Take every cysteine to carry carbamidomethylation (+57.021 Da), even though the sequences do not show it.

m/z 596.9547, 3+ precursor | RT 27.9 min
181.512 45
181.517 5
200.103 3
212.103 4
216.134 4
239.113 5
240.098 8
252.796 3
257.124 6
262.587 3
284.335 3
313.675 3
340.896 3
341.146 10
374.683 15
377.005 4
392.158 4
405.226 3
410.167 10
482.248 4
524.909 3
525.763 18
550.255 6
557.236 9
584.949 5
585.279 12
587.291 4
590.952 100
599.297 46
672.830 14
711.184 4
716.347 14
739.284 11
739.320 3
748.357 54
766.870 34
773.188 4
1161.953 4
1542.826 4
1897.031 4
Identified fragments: 550.26 [y6] | 748.36 [y8 +PT] | 374.68 [y8++] | 482.25 [y10++ +SK] | 525.76 [y11++ +S] | 599.30 [y12++ +F] | 672.83 [y13++ +F] | 716.35 [y14++ +S] | 766.87 [y15++ +T] | 257.12 [b2 +QQ] | 239.11 [b2-H2O] | 240.10 [b2-NH3] | 341.15 [b3-NH3] | 590.95 [prec-H2O+++] | 216.13 [internal-SK]
Leading candidate: QQTSFFSSKPTSGGSSR
Confidence in the match: 99%
Not ruled out: none in contention
Molecular formula: C75H117N23O28 | Bond coverage: 8 of 16 | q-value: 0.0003 | Protein: Uncharacterized protein (CHLRE_01g034600v5, A0A2K3E6Y8)

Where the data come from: Sample: Chlamydomonas reinhardtii. Recorded for this sample: strain: CC-4422 (dhc1b-3, mt+); genotype: dhc1b-3 temperature-sensitive dynein-2 heavy chain mutant; material: cilia; treatment: 34 °C for 10 hours, in situ DSSO cross-linking; medium: Tris-acetate-phosphate (TAP); extract: DSSO cross-linked peptides, size exclusion chromatography fraction; fraction: SEC B12. The sample was digested using trypsin. The mass spectrometer used for acquisition was Orbitrap Eclipse.